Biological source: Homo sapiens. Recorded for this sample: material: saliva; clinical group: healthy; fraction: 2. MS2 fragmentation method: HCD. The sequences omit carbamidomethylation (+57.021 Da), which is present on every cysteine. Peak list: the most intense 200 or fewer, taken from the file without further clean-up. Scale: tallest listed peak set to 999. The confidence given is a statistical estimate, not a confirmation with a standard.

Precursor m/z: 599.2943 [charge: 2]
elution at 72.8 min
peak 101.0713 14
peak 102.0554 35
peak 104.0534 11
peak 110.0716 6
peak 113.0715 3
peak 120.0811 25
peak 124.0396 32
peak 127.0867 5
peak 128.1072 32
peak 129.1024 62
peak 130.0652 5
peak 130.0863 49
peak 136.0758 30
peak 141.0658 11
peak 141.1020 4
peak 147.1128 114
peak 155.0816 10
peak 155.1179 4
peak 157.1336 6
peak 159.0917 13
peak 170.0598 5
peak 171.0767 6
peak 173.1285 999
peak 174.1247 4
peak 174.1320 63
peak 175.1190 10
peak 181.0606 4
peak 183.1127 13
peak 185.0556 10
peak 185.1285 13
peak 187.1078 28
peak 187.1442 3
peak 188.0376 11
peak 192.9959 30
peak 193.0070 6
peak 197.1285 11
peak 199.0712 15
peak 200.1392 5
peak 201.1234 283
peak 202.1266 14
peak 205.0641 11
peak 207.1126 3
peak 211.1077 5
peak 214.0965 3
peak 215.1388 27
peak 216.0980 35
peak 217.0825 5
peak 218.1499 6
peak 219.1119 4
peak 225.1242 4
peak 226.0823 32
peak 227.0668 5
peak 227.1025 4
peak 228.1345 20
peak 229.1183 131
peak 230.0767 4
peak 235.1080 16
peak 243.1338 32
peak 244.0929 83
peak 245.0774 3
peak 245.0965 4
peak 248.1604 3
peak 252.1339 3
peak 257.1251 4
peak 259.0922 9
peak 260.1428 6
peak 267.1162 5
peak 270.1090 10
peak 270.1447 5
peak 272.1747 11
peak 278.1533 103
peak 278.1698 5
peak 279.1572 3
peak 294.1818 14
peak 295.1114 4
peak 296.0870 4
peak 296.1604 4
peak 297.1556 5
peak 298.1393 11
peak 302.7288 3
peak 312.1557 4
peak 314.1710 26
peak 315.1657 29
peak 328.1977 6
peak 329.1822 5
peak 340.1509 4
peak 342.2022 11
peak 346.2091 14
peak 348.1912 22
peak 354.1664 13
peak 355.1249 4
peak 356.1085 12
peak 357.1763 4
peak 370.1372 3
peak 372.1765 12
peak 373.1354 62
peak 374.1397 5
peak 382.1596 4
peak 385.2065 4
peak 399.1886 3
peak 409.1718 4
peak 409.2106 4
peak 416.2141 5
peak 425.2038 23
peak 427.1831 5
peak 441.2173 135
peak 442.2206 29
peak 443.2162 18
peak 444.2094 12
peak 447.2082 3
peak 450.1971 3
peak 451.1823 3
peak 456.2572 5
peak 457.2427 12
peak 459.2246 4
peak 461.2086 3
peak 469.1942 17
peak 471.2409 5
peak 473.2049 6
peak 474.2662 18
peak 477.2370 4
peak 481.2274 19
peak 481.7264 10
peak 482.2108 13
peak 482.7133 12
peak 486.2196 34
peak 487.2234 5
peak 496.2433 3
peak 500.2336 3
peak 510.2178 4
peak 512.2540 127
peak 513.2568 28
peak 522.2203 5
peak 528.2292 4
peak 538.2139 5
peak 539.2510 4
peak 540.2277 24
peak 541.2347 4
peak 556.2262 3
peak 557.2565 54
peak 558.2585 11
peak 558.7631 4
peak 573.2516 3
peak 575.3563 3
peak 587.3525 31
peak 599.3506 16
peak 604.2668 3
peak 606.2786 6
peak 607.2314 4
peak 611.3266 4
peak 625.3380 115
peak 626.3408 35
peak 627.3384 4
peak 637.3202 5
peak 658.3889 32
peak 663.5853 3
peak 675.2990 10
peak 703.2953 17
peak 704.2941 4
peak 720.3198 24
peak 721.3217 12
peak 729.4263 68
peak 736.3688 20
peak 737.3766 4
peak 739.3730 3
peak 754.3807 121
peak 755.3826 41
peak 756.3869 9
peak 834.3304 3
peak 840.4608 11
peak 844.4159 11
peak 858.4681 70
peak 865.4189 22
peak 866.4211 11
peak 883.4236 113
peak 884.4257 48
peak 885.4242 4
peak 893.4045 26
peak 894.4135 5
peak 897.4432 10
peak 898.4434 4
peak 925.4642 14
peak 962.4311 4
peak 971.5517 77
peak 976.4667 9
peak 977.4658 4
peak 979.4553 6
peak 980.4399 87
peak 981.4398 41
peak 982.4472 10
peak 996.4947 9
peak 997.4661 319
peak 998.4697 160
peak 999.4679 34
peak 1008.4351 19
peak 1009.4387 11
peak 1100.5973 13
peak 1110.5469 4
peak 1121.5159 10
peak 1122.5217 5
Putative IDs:
- SLNEELAYMK [99%]
Modifications: none; Calculated monoisotopic mass: 1196.5747 Da; Precursor mass error: -0.6 ppm; Intensity explained: 73%; Backbone bonds with an ion: 9 of 9; Observed mass: 1196.574 Da
Explained peaks: Imm-E = 102.0554, Imm-M = 104.0534, y1-H2O = 129.1024, y1-NH3 = 130.0863, Imm-Y = 136.0758, y1 = 147.1128, LA-CO internal = 157.1336, a2 = 173.1285, a2 isotope = 174.1320, b2-H2O = 183.1127, LA internal = 185.1285, LN-CO internal = 200.1392, b2 = 201.1234, b2 isotope = 202.1266, AY-CO internal = 207.1126, EL-CO internal = 215.1388, NE-CO internal = 216.0980, EL-H2O internal = 225.1242, NE-H2O internal = 226.0823, LN internal = 228.1345, AY internal = 235.1080, EL internal = 243.1338, NE internal = 244.0929, NE internal isotope = 245.0965, EE internal = 259.0922, y2-H2O = 260.1428, YM-CO internal = 267.1162, y2 = 278.1533, y2 isotope = 279.1572, YM internal = 295.1114, ELA-H2O internal = 296.1604, b3-H2O = 297.1556, b3-NH3 = 298.1393, ELA internal = 314.1710, b3 = 315.1657, LAY internal = 348.1912, EEL-H2O internal = 354.1664, NEE-H2O internal = 355.1249, LNE internal = 357.1763, EEL internal = 372.1765, NEE internal = 373.1354, NEE internal isotope = 374.1397, a4 = 416.2141, b4-NH3 = 427.1831, y3 = 441.2173, y3 isotope = 442.2206, EELA internal = 443.2162, b4 = 444.2094, ELAY internal = 477.2370, LNEE internal = 486.2196, LNEE internal isotope = 487.2234, y4 = 512.2540, y4 isotope = 513.2568, b5-NH3 = 556.2262, b5 = 573.2516, y5 = 625.3380, y5 isotope = 626.3408, y5 2nd isotope = 627.3384, y6-H2O = 736.3688, y6-H2O isotope = 737.3766, y6 = 754.3807, y6 isotope = 755.3826, y6 2nd isotope = 756.3869, y7-H2O = 865.4189, y7-H2O isotope = 866.4211, y7 = 883.4236, y7 isotope = 884.4257, y7 2nd isotope = 885.4242, y8-H2O = 979.4553, y8-NH3 = 980.4399, y8-NH3 isotope = 981.4398, y8-NH3 2nd isotope = 982.4472, y8 = 997.4661, y8 isotope = 998.4697, y8 2nd isotope = 999.4679, y9 = 1110.5469